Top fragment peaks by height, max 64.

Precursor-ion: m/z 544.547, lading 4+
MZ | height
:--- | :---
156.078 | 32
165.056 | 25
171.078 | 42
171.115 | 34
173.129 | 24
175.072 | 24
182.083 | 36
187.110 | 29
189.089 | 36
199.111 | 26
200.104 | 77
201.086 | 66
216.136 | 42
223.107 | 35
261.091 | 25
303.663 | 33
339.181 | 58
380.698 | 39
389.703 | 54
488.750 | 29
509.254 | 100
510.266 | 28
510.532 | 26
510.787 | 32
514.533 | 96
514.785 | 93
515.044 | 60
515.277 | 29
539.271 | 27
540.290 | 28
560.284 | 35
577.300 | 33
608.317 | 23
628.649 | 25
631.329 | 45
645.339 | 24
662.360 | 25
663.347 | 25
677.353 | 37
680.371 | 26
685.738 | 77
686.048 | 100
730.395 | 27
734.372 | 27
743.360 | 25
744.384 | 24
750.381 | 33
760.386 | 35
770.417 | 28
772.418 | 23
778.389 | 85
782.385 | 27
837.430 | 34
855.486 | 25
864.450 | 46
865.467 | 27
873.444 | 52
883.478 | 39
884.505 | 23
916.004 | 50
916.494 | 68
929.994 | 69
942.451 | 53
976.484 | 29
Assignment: RHSQPATPTPLQSRTSIVQA
Est. probability: 90%
Elemental formula: C92H155N31O30; Intensity explained: 33%; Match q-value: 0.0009; Source protein: PDZ and LIM domain protein 7 (PDLIM7, Q9NR12); Residues: 245-264; Organism: Homo sapiens; Residues whose order the peaks leave open: R1-Q4, P8-T9, P10-S16, V18-A20
Matched peaks:
mz,ion
200.104,y2-H2O
201.086,y2-NH3
303.663,b5++
339.181,b6++
380.698,b7-H2O++
389.703,b7++
488.750,b9++
509.254,b4
540.290,precursor-NH3++++
677.353,b6
760.386,b7-H2O
770.417,b14-H2O++
778.389,b7
864.450,b16-H2O++
873.444,b16++
929.994,b17++
976.484,b9

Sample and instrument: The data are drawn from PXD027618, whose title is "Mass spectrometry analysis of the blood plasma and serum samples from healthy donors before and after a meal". Source species: Homo sapiens. The sample: material: blood serum; clinical group: healthy; extract: endogenous peptides (below 10 kDa ultrafiltrate, C18 desalted). Digestion: none; peptides measured without protease treatment. The instrument was Q Exactive HF.